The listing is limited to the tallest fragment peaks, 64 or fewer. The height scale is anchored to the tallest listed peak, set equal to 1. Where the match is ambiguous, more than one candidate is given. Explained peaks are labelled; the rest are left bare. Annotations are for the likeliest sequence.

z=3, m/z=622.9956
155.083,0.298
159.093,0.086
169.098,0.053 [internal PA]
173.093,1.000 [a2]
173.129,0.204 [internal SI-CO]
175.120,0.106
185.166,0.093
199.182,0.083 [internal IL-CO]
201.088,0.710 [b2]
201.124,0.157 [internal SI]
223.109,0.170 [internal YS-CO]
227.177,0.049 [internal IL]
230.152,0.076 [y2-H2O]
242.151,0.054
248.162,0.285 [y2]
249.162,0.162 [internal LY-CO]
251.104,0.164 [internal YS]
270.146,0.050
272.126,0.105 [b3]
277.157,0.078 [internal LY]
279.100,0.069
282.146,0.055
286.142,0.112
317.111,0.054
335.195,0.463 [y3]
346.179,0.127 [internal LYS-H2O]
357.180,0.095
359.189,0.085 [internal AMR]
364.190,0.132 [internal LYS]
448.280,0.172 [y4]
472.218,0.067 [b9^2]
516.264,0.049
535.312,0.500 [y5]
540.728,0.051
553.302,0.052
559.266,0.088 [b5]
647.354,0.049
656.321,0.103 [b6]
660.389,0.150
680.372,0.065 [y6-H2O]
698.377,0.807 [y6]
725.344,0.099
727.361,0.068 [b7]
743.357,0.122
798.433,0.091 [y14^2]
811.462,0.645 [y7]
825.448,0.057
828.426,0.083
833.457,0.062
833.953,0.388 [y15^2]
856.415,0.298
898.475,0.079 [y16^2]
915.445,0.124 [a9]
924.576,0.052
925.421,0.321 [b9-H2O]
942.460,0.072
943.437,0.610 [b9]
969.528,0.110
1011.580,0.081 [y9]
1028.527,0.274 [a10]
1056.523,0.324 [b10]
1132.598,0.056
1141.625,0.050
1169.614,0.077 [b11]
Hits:
* AEAMRPAQ[Deamidated]SILYSLSTK [firm, 99%]
Share of listed intensity explained: 78% | Backbone bonds with an ion: 14 of 16 | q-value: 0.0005 | Protein: Vitellogenin (A0A8R2M827) | Neutral mass: 1865.965 Da | Order not shown by the fragments: M4-R5, T16-K17

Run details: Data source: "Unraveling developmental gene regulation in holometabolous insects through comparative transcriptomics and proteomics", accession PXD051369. organism=Bombyx mori. Recorded for this sample: material: whole animal; time: egg, freshly laid (white); stage: egg. The digestion used trypsin. Instrument: Orbitrap Exploris 480 (fragmentation by HCD).